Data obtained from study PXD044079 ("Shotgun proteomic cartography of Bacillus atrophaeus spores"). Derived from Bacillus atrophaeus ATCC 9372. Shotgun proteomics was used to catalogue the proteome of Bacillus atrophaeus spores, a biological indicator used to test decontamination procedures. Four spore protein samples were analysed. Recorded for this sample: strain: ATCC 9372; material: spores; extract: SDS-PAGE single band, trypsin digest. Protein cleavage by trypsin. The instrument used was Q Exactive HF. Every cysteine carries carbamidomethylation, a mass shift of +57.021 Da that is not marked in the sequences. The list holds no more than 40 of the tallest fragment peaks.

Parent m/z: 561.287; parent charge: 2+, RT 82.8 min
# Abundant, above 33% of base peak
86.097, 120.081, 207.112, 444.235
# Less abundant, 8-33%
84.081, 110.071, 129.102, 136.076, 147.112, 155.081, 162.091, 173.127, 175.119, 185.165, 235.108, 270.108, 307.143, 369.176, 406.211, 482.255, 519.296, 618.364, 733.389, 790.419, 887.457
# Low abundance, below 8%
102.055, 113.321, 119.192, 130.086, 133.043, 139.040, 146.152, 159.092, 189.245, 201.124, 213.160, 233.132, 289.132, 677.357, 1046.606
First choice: FSPGDVLVCK
Assignment confidence: 0.99
Calculated monoisotopic mass: 1120.5587 Da
Backbone bonds with an ion: 8 of 9
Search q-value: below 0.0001
From protein: Phosphotransferase (BATR1942_15470, A0ABN3ZG24)
Protein positions: 755-764
What each peak is: 84.08 is Imm-K-NH3; 86.10 is Imm-L/I; 120.08 is Imm-F; 129.10 is y1-H2O; 130.09 is y1-NH3; 133.04 is Imm-C(cam); 147.11 is y1; 155.08 is internal-PG; 185.17 is internal-VL-CO; 207.11 is a2; 213.16 is internal-VL; 235.11 is b2; 270.11 is internal-PGD; 289.13 is y2-H2O; 307.14 is y2; 369.18 is internal-PGDV; 406.21 is y3; 444.24 is y8(2+); 519.30 is y4; 618.36 is y5; 733.39 is y6; 790.42 is y7; 887.46 is y8